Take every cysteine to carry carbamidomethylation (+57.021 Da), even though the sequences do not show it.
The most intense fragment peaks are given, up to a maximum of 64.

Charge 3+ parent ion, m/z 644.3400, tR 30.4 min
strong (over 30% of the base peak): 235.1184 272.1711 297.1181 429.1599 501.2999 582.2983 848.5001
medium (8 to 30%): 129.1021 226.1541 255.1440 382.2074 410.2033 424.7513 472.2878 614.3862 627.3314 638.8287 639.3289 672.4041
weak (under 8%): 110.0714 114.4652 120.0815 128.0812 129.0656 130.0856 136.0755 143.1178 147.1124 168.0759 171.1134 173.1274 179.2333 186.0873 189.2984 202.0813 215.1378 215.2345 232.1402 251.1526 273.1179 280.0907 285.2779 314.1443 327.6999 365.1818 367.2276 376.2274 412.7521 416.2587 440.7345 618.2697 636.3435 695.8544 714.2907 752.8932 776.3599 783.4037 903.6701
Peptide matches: {"QGQIINPSEDPHLPKEK isolated at M+1": "probable, 90%"}
Modified residues: none | Elemental formula: C84H136N24O28 | Theoretical neutral mass: 1928.9956 Da | From protein: 2-oxoisovalerate dehydrogenase subunit alpha, mitochondrial (BCKDHA, P12694) | Position in protein: 85-101 | Taxon: Homo sapiens | Observed mass: 1929.998 Da (M+1 peak)
Fragment matches: 110.0714: H immonium, 129.1021: y1-18, 130.0856: y1-17, 147.1124: y1, 168.0759: b2-18, 186.0873: b2, 251.1526: y4^2, 297.1181: b3-17, 314.1443: b3, 367.2276: y6-18^2, 376.2274: y6^2, 410.2033: b4-17, 424.7513: y7^2, 429.1599: PSED internal, 501.2999: y4, 614.3862: y5, 636.3435: b6-18, 638.8287: y11^2, 639.3289: y11^2 iso1, 695.8544: y12^2, 848.5001: y7

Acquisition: Sample source (organism): Homo sapiens. The proteins were cleaved with trypsin. Fragmentation type: HCD.